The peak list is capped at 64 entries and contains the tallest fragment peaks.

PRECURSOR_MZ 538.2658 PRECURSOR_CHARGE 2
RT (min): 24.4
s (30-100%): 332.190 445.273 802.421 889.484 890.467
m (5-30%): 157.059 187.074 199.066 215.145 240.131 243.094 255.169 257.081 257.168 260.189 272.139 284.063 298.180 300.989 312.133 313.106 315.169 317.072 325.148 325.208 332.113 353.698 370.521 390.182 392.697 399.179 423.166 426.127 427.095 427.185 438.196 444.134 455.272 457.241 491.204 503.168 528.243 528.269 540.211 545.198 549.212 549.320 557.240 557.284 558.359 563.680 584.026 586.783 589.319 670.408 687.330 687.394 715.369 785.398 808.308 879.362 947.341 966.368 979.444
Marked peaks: 187.07 (b2), 315.17 (y3-NH3), 332.19 (y3), 445.27 (y4), 558.36 (y5), 687.39 (y6), 785.40 (y7-NH3), 802.42 (y7)
First choice: GESDELIGQK
Confidence: confident, 99%
Precursor error: -2.1 ppm; Neutral mass: 1074.517 Da; Specificity: one end was not made by the enzyme; Order not fixed by the main ion series: G1-E2, G8-K10

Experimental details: The sample analysed here came from Rattus norvegicus. Recorded for this sample: strain: Sprague-Dawley; material: liver tissue. Enzyme: trypsin. Run on impact II.